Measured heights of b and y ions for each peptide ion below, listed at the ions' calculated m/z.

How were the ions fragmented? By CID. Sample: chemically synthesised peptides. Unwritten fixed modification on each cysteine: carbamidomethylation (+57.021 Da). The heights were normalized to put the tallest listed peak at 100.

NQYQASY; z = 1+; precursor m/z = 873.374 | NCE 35
{269.1132, 2.0} y2, {340.1503, 1.0} y3, {406.1721, 22.0} b3
{468.2089, 15.0} y4, {534.2307, 34.0} b4, {605.2678, 100.0} b5
{631.2722, 33.0} y5, {692.2998, 74.0} b6, {759.3308, 3.0} y6

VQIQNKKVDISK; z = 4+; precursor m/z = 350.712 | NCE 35
{117.5761, 1.0} y2++, {147.1128, 1.0} y1, {228.1343, 8.3} b2
{234.1448, 1.0} y2, {391.5714, 100.0} y10+++, {434.2576, 44.8} y11+++
{462.2558, 1.0} y4, {466.2822, 2.1} y8++, {469.2769, 3.1} b4
{530.3115, 2.1} y9++, {561.3243, 1.0} y5

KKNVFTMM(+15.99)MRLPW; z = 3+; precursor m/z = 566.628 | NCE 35
{186.1237, 2.1} b3++, {205.0972, 20.6} y1, {257.1972, 2.1} b2
{286.1712, 2.1} y4++, {302.1499, 53.6} y2, {309.1921, 2.1} b5++
{351.6914, 3.1} y5++, {359.7159, 4.1} b6++, {371.2401, 2.1} b3
{415.2340, 8.2} y3, {425.2362, 16.5} b7++, {470.3085, 8.2} b4
{490.7294, 14.4} y7++, {498.7539, 23.7} b8++, {541.2532, 24.7} y8++
{571.3351, 5.2} y4, {614.7874, 4.1} y9++, {617.3770, 12.4} b5
{642.3247, 18.6} b10++, {664.3216, 5.2} y10++, {698.8667, 90.7} b11++
{702.3755, 58.7} y5, {718.4246, 29.9} b6, {721.3431, 5.2} y11++
{747.3931, 100.0} b12++, {785.3906, 18.6} y12++, {849.4109, 39.2} y6
{980.4515, 7.2} y7, {1081.4991, 3.1} y8

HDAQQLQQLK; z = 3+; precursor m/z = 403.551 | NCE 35
{130.6021, 7.0} y2++, {147.1128, 14.0} y1, {226.5981, 18.0} b4++
{253.0931, 3.0} b2, {258.6606, 12.0} y4++, {260.1969, 10.0} y2
{290.6273, 46.0} b5++, {315.2027, 12.0} y5++, {324.1302, 16.0} b3
{347.1694, 60.0} b6++, {379.2320, 16.0} y6++, {388.2554, 23.0} y3
{411.1987, 4.0} b7++, {452.1888, 24.0} b4, {475.2279, 15.0} b8++
{478.7798, 3.0} y8++, {516.3140, 100.0} y4, {531.7700, 23.0} b9++
{536.2933, 1.0} y9++, {580.2474, 56.0} b5, {629.3981, 34.0} y5
{693.3315, 5.0} b6, {757.4567, 5.0} y6

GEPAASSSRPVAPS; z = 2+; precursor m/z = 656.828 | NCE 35
{203.1026, 17.0} y2, {274.1397, 4.0} y3, {284.1241, 2.0} b3
{355.1612, 10.0} b4, {426.1983, 8.0} b5, {470.2609, 15.0} y5
{513.2303, 6.0} b6, {515.2698, 9.0} y11++, {555.7805, 13.0} b12++
{563.7962, 100.0} y12++, {600.2624, 5.0} b7, {604.3069, 15.0} b13++
{626.3621, 8.0} y6, {628.3175, 3.0} y13++, {687.2944, 4.0} b8
{713.3940, 9.0} y7, {800.4261, 10.0} y8, {843.3955, 20.0} b9
{887.4581, 16.0} y9, {958.4952, 7.0} y10, {1029.5323, 1.0} y11
{1039.5167, 9.0} b11, {1110.5538, 37.0} b12, {1126.5851, 3.0} y12

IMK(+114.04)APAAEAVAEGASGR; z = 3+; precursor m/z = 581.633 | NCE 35
{175.1190, 1.0} y1, {232.1404, 16.0} y2, {245.1318, 1.0} b2
{319.1725, 27.0} y3, {324.1590, 2.0} y7++, {373.6932, 5.0} y8++
{390.2096, 21.0} y4, {399.2206, 1.0} b7++, {409.2118, 2.0} y9++
{447.2310, 85.0} y5, {463.7419, 7.0} b8++, {473.7331, 3.0} y10++
{487.2697, 5.0} b3, {499.2604, 34.0} b9++, {509.2516, 2.0} y11++
{544.7702, 2.0} y12++, {548.7946, 79.0} b10++, {558.3068, 23.0} b4
{576.2736, 22.0} y6, {593.2966, 3.0} y13++, {628.8151, 9.0} y14++
{647.3107, 55.0} y7, {648.8345, 100.0} b12++, {655.3596, 2.0} b5
{677.3452, 37.0} b13++, {712.8638, 45.0} b14++, {726.3967, 2.0} b6
{746.3792, 11.0} y8, {749.8840, 11.0} y15++, {756.3798, 38.0} b15++
{784.8905, 4.0} b16++, {797.4338, 3.0} b7, {815.4043, 4.0} y16++
{817.4163, 3.0} y9, {926.4764, 4.0} b8, {997.5135, 8.0} b9
{1096.5819, 3.0} b10